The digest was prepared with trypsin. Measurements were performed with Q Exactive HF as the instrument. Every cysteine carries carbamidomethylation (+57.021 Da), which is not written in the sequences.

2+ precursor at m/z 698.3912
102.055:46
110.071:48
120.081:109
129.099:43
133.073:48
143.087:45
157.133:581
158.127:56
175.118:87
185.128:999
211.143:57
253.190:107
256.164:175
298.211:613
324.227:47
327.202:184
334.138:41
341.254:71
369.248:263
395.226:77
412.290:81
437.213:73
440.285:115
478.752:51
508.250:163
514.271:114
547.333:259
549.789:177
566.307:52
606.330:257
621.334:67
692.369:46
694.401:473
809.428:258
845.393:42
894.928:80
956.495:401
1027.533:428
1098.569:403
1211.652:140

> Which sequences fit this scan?
ALLAAFDFPFRK
Assignment confidence: 0.99
Other possibilities: none close

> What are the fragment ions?
b2	185.13
b3	298.21
a2	157.13
y5	694.40
y8	1027.53
y9	1098.57
y7	956.50
b4	369.25
y4	547.33
y6	809.43
y10(2+)	606.33
y9(2+)	549.79
LAA internal	256.16
y10	1211.65
b5	440.29
y8(2+)	514.27
imm(F)	120.08
a5	412.29
a4	341.25
y7(2+)	478.75
AFD internal	334.14

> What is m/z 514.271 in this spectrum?
m/z 514.271 is identified as y8(2+), representing the last 8 residues (AFDFPFRK), charge 2+.

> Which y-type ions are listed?
y4, y5, y6, y7, y8, y9 and y10.

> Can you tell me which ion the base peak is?
At m/z 185.128: b2, corresponding to the first 2 residues (AL), charge 1+.

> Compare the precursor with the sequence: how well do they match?
Theory gives m/z 698.3928; the error is then -2.3 ppm.